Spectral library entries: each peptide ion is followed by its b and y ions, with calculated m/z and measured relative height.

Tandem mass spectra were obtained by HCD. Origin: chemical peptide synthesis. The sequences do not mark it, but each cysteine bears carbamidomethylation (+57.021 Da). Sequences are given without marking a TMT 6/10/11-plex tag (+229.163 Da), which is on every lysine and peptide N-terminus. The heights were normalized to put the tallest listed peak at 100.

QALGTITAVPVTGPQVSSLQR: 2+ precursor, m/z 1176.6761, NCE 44
175.119	21	y1
303.178	4	y2
358.229	100	b1
416.262	5	y3
429.266	72	b2
503.294	5	y4
542.350	31	b3
590.326	6	y5
599.371	33	b4
689.394	4	y6
700.419	38	b5
813.503	15	b6
914.551	22	b7
971.527	9	y9
985.588	10	b8
1072.575	5	y10
1084.656	5	b9
1171.643	2	y11
1268.696	21	y12
1367.764	4	y13
1438.801	4	y14
1539.849	3	y15
1652.933	1	y16
1811.002	2	y18

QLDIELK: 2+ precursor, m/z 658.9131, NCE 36
358.229	64	b1
376.276	42	y1
471.313	25	b2
489.360	41	y2
586.340	100	b3
618.402	29	y3
699.424	22	b4
731.486	61	y4
828.466	46	b5
846.513	30	y5
941.551	22	b6
959.597	44	y6

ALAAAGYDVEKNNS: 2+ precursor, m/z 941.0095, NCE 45
301.207	100	b1
414.291	63	b2
485.328	57	b3
556.366	29	b4
627.403	10	b5
684.424	8	b6
691.394	6	y4
820.436	2	y5
847.488	2	b7
919.505	2	y6
962.514	8	b8

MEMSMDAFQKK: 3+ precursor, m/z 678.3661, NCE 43
361.211	61	b1
367.270	8	y2^2
376.276	82	y1
431.300	8	y3^2
490.253	100	b2
504.834	12	y4^2
540.352	47	y5^2
597.866	4	y6^2
621.294	41	b3
663.386	3	y7^2
706.902	9	y8^2
708.326	44	b4
733.534	16	y2
772.422	9	y9^2
836.944	6	y10^2
839.366	13	b5
861.592	11	y3
954.393	85	b6
1008.661	7	y4
1025.430	25	b7
1079.698	5	y5
1172.499	11	b8
1194.725	5	y6
1300.557	5	b9

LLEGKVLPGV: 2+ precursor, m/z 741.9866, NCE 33
272.160	13	y3
343.254	9	b1
385.245	3	y4
456.338	4	b2
500.334	6	b5^2
549.868	26	b6^2
585.381	5	b3
606.410	100	b7^2
654.936	2	b8^2
683.447	5	b9^2
898.592	3	y7
999.660	2	b5
1027.635	2	y8
1098.729	3	b6
1140.719	3	y9
1211.813	4	b7

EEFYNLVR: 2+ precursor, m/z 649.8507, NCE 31
175.119	61	y1
274.187	4	y2
359.213	19	b1
387.271	4	y3
488.255	25	b2
501.314	3	y4
635.324	38	b3
664.378	11	y5
798.387	35	b4
811.446	28	y6
912.430	100	b5
940.489	39	y7
1025.514	77	b6
1124.583	47	b7

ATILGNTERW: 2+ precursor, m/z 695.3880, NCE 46
205.097	11	y1
301.207	59	b1
361.198	24	y2
402.255	100	b2
490.241	6	y3
515.339	99	b3
591.289	4	y4
593.343	2	b9^2
628.423	46	b4
685.445	43	b5
762.353	7	y6
799.488	21	b6
875.437	8	y7
900.535	3	b7
988.521	5	y8
1029.578	7	b8
1089.569	3	y9

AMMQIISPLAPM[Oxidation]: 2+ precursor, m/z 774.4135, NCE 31
166.053	10	y1
263.106	100	y2
334.143	10	y3
544.280	4	y5
563.288	3	b3
691.347	15	b4
804.431	19	b5
917.515	21	b6
1004.547	24	b7
1214.684	9	b9
1285.721	11	b10

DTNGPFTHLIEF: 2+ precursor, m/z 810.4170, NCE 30
166.086	2	y1
295.129	2	y2
345.197	7	b1
408.213	1	y3
446.245	2	b2
550.272	100	b8^2
560.288	4	b3
606.814	82	b9^2
617.309	7	b4
658.356	4	y5
663.356	30	b10^2
714.362	2	b5
727.878	29	b11^2
861.430	11	b6
962.478	28	b7
1099.537	4	b8

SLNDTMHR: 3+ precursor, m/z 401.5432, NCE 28
156.593	17	y2^2
175.119	58	y1
222.113	11	y3^2
272.637	27	y4^2
312.178	98	y2
317.202	65	b1
330.150	9	y5^2
430.286	81	b2
443.218	100	y3
544.266	31	y4
659.356	75	b4
760.404	18	b5
773.336	7	y6

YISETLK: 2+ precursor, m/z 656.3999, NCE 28
376.276	60	y1
393.234	100	b1
489.360	26	y2
506.318	50	b2
590.407	42	y3
593.350	19	b3
719.450	18	y4
722.392	37	b4
806.482	76	y5
823.440	36	b5
919.566	65	y6
936.524	20	b6

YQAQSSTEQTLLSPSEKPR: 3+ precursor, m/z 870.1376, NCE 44
175.119	59	y1
272.172	26	y2
393.234	54	b1
471.782	7	y6^2
515.298	6	y7^2
521.292	100	b2
592.329	79	b3
629.430	20	y3
720.388	66	b4
807.420	44	b5
845.504	5	y5
894.452	21	b6
942.557	35	y6
995.500	17	b7
1029.589	36	y7
1124.542	19	b8
1142.673	22	y8
1252.601	9	b9
1255.757	10	y9
1356.805	7	y10